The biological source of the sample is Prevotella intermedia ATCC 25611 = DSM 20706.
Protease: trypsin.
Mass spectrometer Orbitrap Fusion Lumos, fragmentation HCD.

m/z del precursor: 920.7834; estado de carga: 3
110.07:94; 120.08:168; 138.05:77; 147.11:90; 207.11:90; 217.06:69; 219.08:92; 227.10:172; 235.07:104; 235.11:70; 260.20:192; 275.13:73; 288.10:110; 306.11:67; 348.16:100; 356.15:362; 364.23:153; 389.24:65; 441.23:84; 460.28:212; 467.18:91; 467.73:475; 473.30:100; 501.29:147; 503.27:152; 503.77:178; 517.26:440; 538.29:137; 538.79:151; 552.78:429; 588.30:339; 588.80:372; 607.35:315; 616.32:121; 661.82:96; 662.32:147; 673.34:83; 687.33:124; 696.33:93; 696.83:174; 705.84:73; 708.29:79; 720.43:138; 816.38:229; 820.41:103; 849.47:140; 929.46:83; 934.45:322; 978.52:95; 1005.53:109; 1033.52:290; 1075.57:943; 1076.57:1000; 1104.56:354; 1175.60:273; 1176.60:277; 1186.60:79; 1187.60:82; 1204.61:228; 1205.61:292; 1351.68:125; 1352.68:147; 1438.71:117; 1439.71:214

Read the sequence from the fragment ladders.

At charge 3+, a precursor m/z of 920.7834 gives a neutral mass of 2759.328 Da.

y series from the C-terminal end, starting value H2O + H+ (19.018):
y1 147.11: +128.09 = K
y2 260.20: +113.09 = L/I
y3 389.24: +129.04 = E
y4 460.28: +71.04 = A
y5 607.35: +147.07 = F
y6 720.43: +113.08 = L/I
y7 849.47: +129.04 = E
y8 978.52: +129.05 = E
y9 1075.57: +97.05 = P
y10 1204.61: +129.04 = E
y11 1351.68: +147.07 = F
y12 1438.71: +87.03 = S
Interval from the last y ion to the full peptide (MH+): 1321.63 = a gap that this step does not resolve

With a proton (1.007) as the starting point, the b ladder from the N-terminus reads:
b(n) 364.23: +363.22 = a gap that this step does not resolve
b(n) 501.29: +137.06 = H
b(n) 616.32: +115.03 = perhaps D
b(n) 673.34: +57.02 = G
b(n) 820.41: +147.07 = F
b(n) 934.45: +114.04 = N
b(n) 1033.52: +99.07 = V
b(n) 1104.56: +71.04 = A
b(n) 1175.60: +71.04 = A

Between the cleavages of b 1175.60 and y 1438.71, by the precursor mass: 147.03 = M(+15.99)

Sequence with mass gaps: <gap 363.22>H<gap 115.03>GFNVAAM[+15.9949]SFEPEELFAELK. L = Leu or Ile.

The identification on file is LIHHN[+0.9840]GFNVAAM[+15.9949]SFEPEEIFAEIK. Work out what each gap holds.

LIH accounts for the 363.22 gap (calc. 363.227).
N[+0.9840] accounts for the 115.03 gap (calc. 115.027).
Calculated mass 2759.327 Da; observed 2759.328 Da.

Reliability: almost certain
Marked peaks:
1076.57	a10
1075.57	y9
467.73	b8++
517.26	b9++
552.78	b10++
588.80	b11++ isotope
356.15	int EPE
1104.56	b10
588.30	b11++
934.45	b8
607.35	y5
1205.61	y10 isotope
1033.52	b9
1176.60	b11 isotope
1175.60	b11
1204.61	y10
460.28	y4
260.20	y2
227.10	int EP
120.08	immonium F
364.23	b3
538.79	y9++ isotope
501.29	b4
662.32	b12++ isotope
1352.68	y11 isotope
849.47	y7
720.43	y6
538.29	y9++
1351.68	y11
687.33	int PEEIFA
616.32	b5
1438.71	y12
288.10	int AM[+15.9949]S-H2O
1005.53	a9
235.07	int M[+15.9949]S
820.41	b7
348.16	int FAE
473.30	a4
661.82	b12++
978.52	y8
110.07	immonium H
696.33	b13-H2O++
219.08	int AM[+15.9949]
207.11	int SF-CO
147.11	y1
673.34	b6
1187.60	y10-H2O isotope
1186.60	y10-H2O
275.13	int HH
235.11	int SF
217.06	int M[+15.9949]S-H2O
306.11	int AM[+15.9949]S
389.24	y3